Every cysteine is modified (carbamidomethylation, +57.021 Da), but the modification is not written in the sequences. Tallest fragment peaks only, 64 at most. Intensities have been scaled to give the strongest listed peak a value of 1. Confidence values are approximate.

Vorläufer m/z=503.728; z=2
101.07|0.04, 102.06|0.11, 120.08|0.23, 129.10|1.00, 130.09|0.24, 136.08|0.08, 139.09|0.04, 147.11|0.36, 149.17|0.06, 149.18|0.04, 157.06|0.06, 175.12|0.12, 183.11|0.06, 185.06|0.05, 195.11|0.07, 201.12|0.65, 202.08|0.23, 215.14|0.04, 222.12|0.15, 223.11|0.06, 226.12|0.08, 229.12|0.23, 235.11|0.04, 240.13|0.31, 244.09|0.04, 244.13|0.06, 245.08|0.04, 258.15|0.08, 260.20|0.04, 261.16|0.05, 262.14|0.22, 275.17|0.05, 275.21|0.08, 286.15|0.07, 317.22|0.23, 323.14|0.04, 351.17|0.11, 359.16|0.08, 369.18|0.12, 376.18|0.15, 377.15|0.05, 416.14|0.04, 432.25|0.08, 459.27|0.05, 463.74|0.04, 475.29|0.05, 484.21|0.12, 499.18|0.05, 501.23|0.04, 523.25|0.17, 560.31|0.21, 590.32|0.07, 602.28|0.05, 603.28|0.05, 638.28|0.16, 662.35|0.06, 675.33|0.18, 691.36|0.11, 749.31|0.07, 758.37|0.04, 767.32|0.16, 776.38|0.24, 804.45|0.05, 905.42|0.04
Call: [-17.0265]-QKEDFNDK
P(correct): 99%
Lower-ranked matches: none close
Mods: cyclisation to pyroglutamate on the N-terminus | Elemental formula: C43H63N11O17 | Monoisotopic mass: 1005.4403 Da | Bonds covered: 6 of 7 | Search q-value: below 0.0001 | Species: Fusobacterium nucleatum
Peak identities:
101.07|0.04 imm(Q), 102.06|0.11 imm(E), 120.08|0.23 imm(F), 129.10|1.00 y1-H2O, 130.09|0.24 y1-NH3, 136.08|0.08 ?, 139.09|0.04 ?, 147.11|0.36 y1, 149.17|0.06 ?, 149.18|0.04 ?, 157.06|0.06 ?, 175.12|0.12 ?, 183.11|0.06 ?, 185.06|0.05 ?, 195.11|0.07 ?, 201.12|0.65 ?, 202.08|0.23 ?, 215.14|0.04 ?, 222.12|0.15 b2-H2O, 223.11|0.06 b2-NH3, 226.12|0.08 ?, 229.12|0.23 ?, 235.11|0.04 ?, 240.13|0.31 b2, 244.09|0.04 ?, 244.13|0.06 y2-H2O, 245.08|0.04 ?, 258.15|0.08 ?, 260.20|0.04 ?, 261.16|0.05 ?, 262.14|0.22 y2, 275.17|0.05 ?, 275.21|0.08 ?, 286.15|0.07 ?, 317.22|0.23 ?, 323.14|0.04 ?, 351.17|0.11 b3-H2O, 359.16|0.08 y3-NH3, 369.18|0.12 b3, 376.18|0.15 y3, 377.15|0.05 int. DFN, 416.14|0.04 ?, 432.25|0.08 ?, 459.27|0.05 ?, 463.74|0.04 ?, 475.29|0.05 ?, 484.21|0.12 b4, 499.18|0.05 ?, 501.23|0.04 ?, 523.25|0.17 y4, 560.31|0.21 ?, 590.32|0.07 ?, 602.28|0.05 ?, 603.28|0.05 ?, 638.28|0.16 y5, 662.35|0.06 ?, 675.33|0.18 ?, 691.36|0.11 ?, 749.31|0.07 y6-H2O, 758.37|0.04 ?, 767.32|0.16 y6, 776.38|0.24 ?, 804.45|0.05 ?, 905.42|0.04 ?

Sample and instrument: Sample organism: Fusobacterium nucleatum subsp. nucleatum ATCC 23726. Sample details: strain: ATCC 23726; material: cells; genome: NZ_CP028109.1. The peptides result from digestion with trypsin. Precursors were fragmented using HCD; instrument: Orbitrap Fusion.